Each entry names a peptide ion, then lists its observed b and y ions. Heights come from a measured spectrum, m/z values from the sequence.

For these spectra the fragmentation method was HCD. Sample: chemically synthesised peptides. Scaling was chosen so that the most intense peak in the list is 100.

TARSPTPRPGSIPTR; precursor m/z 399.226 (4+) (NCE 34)
-----
productMz:173.092, rel_int:6, ann:b2
productMz:175.119, rel_int:34, ann:y1
productMz:187.113, rel_int:24, ann:y3^2
productMz:208.616, rel_int:2, ann:b4^2
productMz:257.143, rel_int:9, ann:b5^2
productMz:276.167, rel_int:21, ann:y2
productMz:307.666, rel_int:3, ann:b6^2
productMz:329.193, rel_int:12, ann:b3
productMz:356.193, rel_int:12, ann:b7^2
productMz:364.208, rel_int:3, ann:y7^2
productMz:373.219, rel_int:100, ann:y3
productMz:416.225, rel_int:16, ann:b4
productMz:434.243, rel_int:8, ann:b8^2
productMz:442.259, rel_int:3, ann:y8^2
productMz:474.604, rel_int:5, ann:y13^3
productMz:482.770, rel_int:2, ann:b9^2
productMz:490.785, rel_int:98, ann:y9^2
productMz:498.283, rel_int:23, ann:y14^3
productMz:511.281, rel_int:13, ann:b10^2
productMz:513.278, rel_int:3, ann:b5
productMz:541.309, rel_int:47, ann:y10^2
productMz:554.797, rel_int:59, ann:b11^2
productMz:573.336, rel_int:2, ann:y5
productMz:589.836, rel_int:2, ann:y11^2
productMz:611.339, rel_int:2, ann:b12^2
productMz:614.326, rel_int:4, ann:b6
productMz:630.357, rel_int:3, ann:y6
productMz:633.352, rel_int:3, ann:y12^2
productMz:710.389, rel_int:2, ann:b14^2
productMz:727.410, rel_int:25, ann:y7
-----

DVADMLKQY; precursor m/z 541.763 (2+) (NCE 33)
-----
productMz:182.081, rel_int:44, ann:y1
productMz:215.103, rel_int:100, ann:b2
productMz:286.140, rel_int:14, ann:b3
productMz:310.140, rel_int:19, ann:y2
productMz:401.167, rel_int:15, ann:b4
productMz:438.235, rel_int:47, ann:y3
productMz:532.207, rel_int:9, ann:b5
productMz:551.319, rel_int:19, ann:y4
productMz:645.291, rel_int:10, ann:b6
productMz:682.359, rel_int:14, ann:y5
productMz:797.386, rel_int:17, ann:y6
productMz:868.423, rel_int:46, ann:y7
productMz:901.445, rel_int:8, ann:b8
-----

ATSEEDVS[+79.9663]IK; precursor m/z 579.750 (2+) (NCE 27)
-----
productMz:147.113, rel_int:9, ann:y1
productMz:173.092, rel_int:60, ann:b2
productMz:260.124, rel_int:1, ann:b3
productMz:260.197, rel_int:7, ann:y2
productMz:389.167, rel_int:4, ann:b4
productMz:427.195, rel_int:21, ann:y3
productMz:450.192, rel_int:2, ann:y7^2
productMz:493.708, rel_int:12, ann:y8^2
productMz:518.209, rel_int:1, ann:b5
productMz:526.264, rel_int:5, ann:y4
productMz:544.231, rel_int:12, ann:y9^2
productMz:633.236, rel_int:3, ann:b6
productMz:641.291, rel_int:17, ann:y5
productMz:732.305, rel_int:2, ann:b7
productMz:770.333, rel_int:32, ann:y6
productMz:899.376, rel_int:20, ann:y7
productMz:986.408, rel_int:100, ann:y8
productMz:1087.455, rel_int:3, ann:y9
-----

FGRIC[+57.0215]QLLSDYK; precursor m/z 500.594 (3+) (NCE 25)
-----
productMz:147.113, rel_int:8, ann:y1
productMz:205.097, rel_int:1, ann:b2
productMz:310.176, rel_int:58, ann:y2
productMz:313.163, rel_int:9, ann:y5^2
productMz:317.660, rel_int:8, ann:b5^2
productMz:361.198, rel_int:3, ann:b3
productMz:381.689, rel_int:46, ann:b6^2
productMz:425.203, rel_int:4, ann:y3
productMz:438.231, rel_int:36, ann:b7^2
productMz:474.282, rel_int:4, ann:b4
productMz:494.773, rel_int:8, ann:b8^2
productMz:512.235, rel_int:60, ann:y4
productMz:513.750, rel_int:1, ann:y8^2
productMz:538.289, rel_int:2, ann:b9^2
productMz:595.803, rel_int:7, ann:b10^2
productMz:625.319, rel_int:100, ann:y5
productMz:634.313, rel_int:11, ann:b5
productMz:648.342, rel_int:4, ann:y10^2
productMz:676.853, rel_int:28, ann:y11^2
productMz:738.403, rel_int:35, ann:y6
productMz:762.372, rel_int:44, ann:b6
productMz:866.462, rel_int:6, ann:y7
productMz:875.456, rel_int:29, ann:b7
productMz:1026.492, rel_int:2, ann:y8
-----

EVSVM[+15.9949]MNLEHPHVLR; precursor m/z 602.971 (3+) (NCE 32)
-----
productMz:175.119, rel_int:23, ann:y1
productMz:229.118, rel_int:16, ann:b2
productMz:262.669, rel_int:2, ann:y4^2
productMz:288.203, rel_int:27, ann:y2
productMz:311.195, rel_int:14, ann:y5^2
productMz:316.150, rel_int:4, ann:b3
productMz:379.725, rel_int:11, ann:y6^2
productMz:387.271, rel_int:9, ann:y3
productMz:444.246, rel_int:5, ann:y7^2
productMz:500.788, rel_int:13, ann:y8^2
productMz:524.330, rel_int:9, ann:y4
productMz:557.809, rel_int:29, ann:y9^2
productMz:621.383, rel_int:100, ann:y5
productMz:623.330, rel_int:57, ann:y10^2
productMz:696.847, rel_int:87, ann:y11^2
productMz:746.382, rel_int:15, ann:y12^2
productMz:758.442, rel_int:49, ann:y6
productMz:789.898, rel_int:46, ann:y13^2
productMz:887.485, rel_int:22, ann:y7
productMz:1000.569, rel_int:11, ann:y8
productMz:1114.612, rel_int:11, ann:y9
productMz:1245.652, rel_int:8, ann:y10
-----

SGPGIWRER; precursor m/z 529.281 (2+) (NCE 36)
-----
productMz:145.061, rel_int:18, ann:b2
productMz:175.119, rel_int:100, ann:y1
productMz:299.135, rel_int:45, ann:b4
productMz:304.162, rel_int:18, ann:y2
productMz:412.219, rel_int:9, ann:b5
productMz:457.254, rel_int:100, ann:y7^2
productMz:485.764, rel_int:64, ann:y8^2
productMz:646.342, rel_int:27, ann:y4
productMz:754.399, rel_int:18, ann:b7
productMz:816.448, rel_int:9, ann:y6
productMz:883.442, rel_int:36, ann:b8
-----

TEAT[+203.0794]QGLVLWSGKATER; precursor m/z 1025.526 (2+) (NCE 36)
-----
productMz:175.119, rel_int:10, ann:y1
productMz:231.098, rel_int:41, ann:b2
productMz:302.135, rel_int:22, ann:b3
productMz:405.209, rel_int:6, ann:y3
productMz:476.246, rel_int:14, ann:y4
productMz:661.363, rel_int:19, ann:y6
productMz:748.395, rel_int:49, ann:y7
productMz:934.474, rel_int:81, ann:y8
productMz:1047.558, rel_int:100, ann:y9
productMz:1146.627, rel_int:70, ann:y10
productMz:1259.711, rel_int:17, ann:y11
productMz:1316.732, rel_int:67, ann:y12
productMz:1444.791, rel_int:9, ann:y13
-----

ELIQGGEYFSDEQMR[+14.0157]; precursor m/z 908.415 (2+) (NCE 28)
-----
productMz:243.134, rel_int:45, ann:b2
productMz:356.218, rel_int:7, ann:b3
productMz:577.276, rel_int:8, ann:y4
productMz:692.303, rel_int:6, ann:y5
productMz:730.809, rel_int:13, ann:y12^2
productMz:779.335, rel_int:35, ann:y6
productMz:787.351, rel_int:5, ann:y13^2
productMz:926.404, rel_int:47, ann:y7
productMz:1089.467, rel_int:53, ann:y8
productMz:1218.510, rel_int:14, ann:y9
productMz:1275.531, rel_int:32, ann:y10
productMz:1332.552, rel_int:100, ann:y11
productMz:1460.611, rel_int:37, ann:y12
-----

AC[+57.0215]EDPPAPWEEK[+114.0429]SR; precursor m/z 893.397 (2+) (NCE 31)
-----
productMz:232.075, rel_int:12, ann:b2
productMz:262.151, rel_int:1, ann:y2
productMz:361.118, rel_int:2, ann:b3
productMz:476.145, rel_int:5, ann:b4
productMz:504.289, rel_int:2, ann:y3
productMz:523.257, rel_int:7, ann:y7^2
productMz:558.775, rel_int:1, ann:y8^2
productMz:573.197, rel_int:2, ann:b5
productMz:607.302, rel_int:5, ann:y9^2
productMz:633.331, rel_int:3, ann:y4
productMz:655.828, rel_int:100, ann:y10^2
productMz:670.250, rel_int:1, ann:b6
productMz:741.287, rel_int:9, ann:b7
productMz:762.374, rel_int:3, ann:y5
productMz:948.453, rel_int:2, ann:y6
productMz:1045.506, rel_int:38, ann:y7
productMz:1116.543, rel_int:6, ann:y8
productMz:1213.596, rel_int:20, ann:y9
productMz:1310.649, rel_int:24, ann:y10
productMz:1425.676, rel_int:2, ann:y11
productMz:1554.718, rel_int:1, ann:y12
-----

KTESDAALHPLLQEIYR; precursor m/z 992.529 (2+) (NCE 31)
-----
productMz:175.119, rel_int:16, ann:y1
productMz:338.182, rel_int:3, ann:y2
productMz:359.193, rel_int:2, ann:b3
productMz:451.266, rel_int:5, ann:y3
productMz:561.251, rel_int:9, ann:b5
productMz:580.309, rel_int:2, ann:y4
productMz:584.827, rel_int:2, ann:y9^2
productMz:632.289, rel_int:6, ann:b6
productMz:703.326, rel_int:7, ann:b7
productMz:708.367, rel_int:4, ann:y5
productMz:712.406, rel_int:2, ann:y12^2
productMz:813.436, rel_int:6, ann:y14^2
productMz:816.410, rel_int:17, ann:b8
productMz:821.452, rel_int:6, ann:y6
productMz:877.957, rel_int:7, ann:y15^2
productMz:928.481, rel_int:11, ann:y16^2
productMz:934.536, rel_int:4, ann:y7
productMz:953.469, rel_int:32, ann:b9
productMz:1031.588, rel_int:100, ann:y8
productMz:1168.647, rel_int:44, ann:y9
productMz:1281.731, rel_int:16, ann:y10
productMz:1352.769, rel_int:9, ann:y11
productMz:1423.806, rel_int:8, ann:y12
productMz:1538.833, rel_int:4, ann:y13
productMz:1754.907, rel_int:2, ann:y15
productMz:1855.955, rel_int:2, ann:y16
-----

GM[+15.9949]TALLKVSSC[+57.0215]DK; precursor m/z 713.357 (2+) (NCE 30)
-----
productMz:147.113, rel_int:29, ann:y1
productMz:205.064, rel_int:29, ann:b2
productMz:262.140, rel_int:21, ann:y2
productMz:306.112, rel_int:29, ann:b3
productMz:377.149, rel_int:29, ann:b4
productMz:422.170, rel_int:14, ann:y3
productMz:490.233, rel_int:21, ann:b5
productMz:509.202, rel_int:21, ann:y4
productMz:525.287, rel_int:7, ann:y9^2
productMz:560.805, rel_int:21, ann:y10^2
productMz:596.234, rel_int:64, ann:y5
productMz:603.317, rel_int:14, ann:b6
productMz:611.329, rel_int:50, ann:y11^2
productMz:684.847, rel_int:14, ann:y12^2
productMz:695.303, rel_int:79, ann:y6
productMz:823.398, rel_int:100, ann:y7
productMz:830.480, rel_int:14, ann:b8
productMz:936.482, rel_int:93, ann:y8
productMz:1049.566, rel_int:71, ann:y9
productMz:1120.603, rel_int:29, ann:y10
productMz:1221.651, rel_int:36, ann:y11
productMz:1279.602, rel_int:14, ann:b12
-----

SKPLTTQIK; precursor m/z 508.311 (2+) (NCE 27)
-----
productMz:147.113, rel_int:2, ann:y1
productMz:216.134, rel_int:39, ann:b2
productMz:400.747, rel_int:46, ann:y7^2
productMz:464.795, rel_int:2, ann:y8^2
productMz:489.303, rel_int:2, ann:y4
productMz:590.351, rel_int:7, ann:y5
productMz:703.435, rel_int:4, ann:y6
productMz:800.488, rel_int:100, ann:y7
-----